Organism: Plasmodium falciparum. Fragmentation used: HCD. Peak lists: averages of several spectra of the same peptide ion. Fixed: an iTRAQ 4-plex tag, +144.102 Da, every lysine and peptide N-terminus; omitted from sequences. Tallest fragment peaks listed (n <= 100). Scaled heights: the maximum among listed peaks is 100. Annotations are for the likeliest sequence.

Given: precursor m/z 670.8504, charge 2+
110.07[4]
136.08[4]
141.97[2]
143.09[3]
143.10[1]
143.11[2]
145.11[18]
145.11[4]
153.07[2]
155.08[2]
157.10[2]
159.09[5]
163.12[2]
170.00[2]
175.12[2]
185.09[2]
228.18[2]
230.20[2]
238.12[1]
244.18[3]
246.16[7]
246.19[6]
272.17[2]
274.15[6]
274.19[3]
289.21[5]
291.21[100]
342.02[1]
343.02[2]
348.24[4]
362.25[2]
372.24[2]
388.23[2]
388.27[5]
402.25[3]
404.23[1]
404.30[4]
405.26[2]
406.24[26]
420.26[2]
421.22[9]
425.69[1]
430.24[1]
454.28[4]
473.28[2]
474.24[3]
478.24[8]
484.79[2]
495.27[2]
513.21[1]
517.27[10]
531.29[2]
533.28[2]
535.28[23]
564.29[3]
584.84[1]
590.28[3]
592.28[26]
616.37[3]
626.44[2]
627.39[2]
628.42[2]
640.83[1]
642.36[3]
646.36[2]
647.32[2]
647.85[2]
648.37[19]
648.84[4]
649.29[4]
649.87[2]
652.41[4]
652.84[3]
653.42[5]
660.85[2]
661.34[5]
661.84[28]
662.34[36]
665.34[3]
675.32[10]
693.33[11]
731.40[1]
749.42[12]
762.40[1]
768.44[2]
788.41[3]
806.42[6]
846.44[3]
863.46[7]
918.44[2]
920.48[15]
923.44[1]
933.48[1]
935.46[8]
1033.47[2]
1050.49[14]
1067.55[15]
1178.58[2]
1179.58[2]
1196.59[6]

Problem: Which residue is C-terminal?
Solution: K, lysine.

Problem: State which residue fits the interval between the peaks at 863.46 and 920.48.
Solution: They sit 57.02 apart, and that matches glycine (G) (residue mass 57.02).

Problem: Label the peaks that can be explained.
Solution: y1 at 291.21 | y2 at 406.24 | y3 at 535.28 | y4 at 648.37 | y5 at 749.42 | y6 at 863.46 | y7 at 920.48 | y8 at 1067.55 | b1 at 274.15 | b2 at 421.22 | b3 at 478.24 | b4 at 592.28 | b5 at 693.33 | b6 at 806.42 | b7 at 935.46 | b8 at 1050.49 | y1-NH3 at 274.19 | y2-H2O at 388.23 | y3-H2O at 517.27 | y5-H2O at 731.40 | y6-NH3 at 846.44 | b5-H2O at 675.32 | b6-H2O at 788.41 | b8-NH3 at 1033.47 | a1 at 246.16 | a4 at 564.29 | a5 at 665.34 | prec-H2O++ at 661.84 | prec-NH3++ at 662.34 | intact tag at 145.11

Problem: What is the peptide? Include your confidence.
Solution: EFGNTLEDK
Match confidence: firm

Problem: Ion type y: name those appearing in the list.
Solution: y1, y2, y3, y4, y5, y6, y7 and y8.